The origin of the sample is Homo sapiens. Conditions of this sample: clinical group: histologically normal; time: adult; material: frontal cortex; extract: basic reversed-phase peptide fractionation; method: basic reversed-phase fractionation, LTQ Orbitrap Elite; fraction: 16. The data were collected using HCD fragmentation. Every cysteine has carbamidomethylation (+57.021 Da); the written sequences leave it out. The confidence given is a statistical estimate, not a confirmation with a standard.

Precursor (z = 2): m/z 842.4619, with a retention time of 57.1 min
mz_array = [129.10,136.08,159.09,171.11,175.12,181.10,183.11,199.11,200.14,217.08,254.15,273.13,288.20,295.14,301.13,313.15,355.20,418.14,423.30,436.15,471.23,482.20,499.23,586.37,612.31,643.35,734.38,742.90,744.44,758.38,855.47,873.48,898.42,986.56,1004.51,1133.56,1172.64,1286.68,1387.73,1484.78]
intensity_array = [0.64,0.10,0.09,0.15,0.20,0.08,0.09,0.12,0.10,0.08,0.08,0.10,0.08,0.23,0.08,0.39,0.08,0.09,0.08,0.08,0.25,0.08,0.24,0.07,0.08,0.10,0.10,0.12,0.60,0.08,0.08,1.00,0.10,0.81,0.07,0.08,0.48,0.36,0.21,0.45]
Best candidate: AKPTNWIEGTQAVLR - 0.99
Monoisotopic mass: 1682.9104 Da
Intensity explained: 76%
From protein: Nectin-1 (NECTIN1, Q15223)
Protein's organism: Homo sapiens
Precursor neutral mass: 1682.909 Da
Stretches of unproven order: A1-K2, G9-T10, Q11-V13
Fragment assignments: 159.09 = immonium W, 171.11 = internal AV, 175.12 = y1, 181.10 = internal PT-H2O, 183.11 = b2-NH3, 199.11 = internal PT, 200.14 = b2, 273.13 = internal NW-CO, 288.20 = y2, 295.14 = internal PTN-H2O, 301.13 = internal NW, 313.15 = internal PTN, 499.23 = internal PTNW, 586.37 = y5, 612.31 = internal PTNWI, 734.38 = y13-NH3++, 742.90 = y13++, 744.44 = y7, 855.47 = y8-H2O, 873.48 = y8, 986.56 = y9, 1172.64 = y10, 1286.68 = y11, 1387.73 = y12, 1484.78 = y13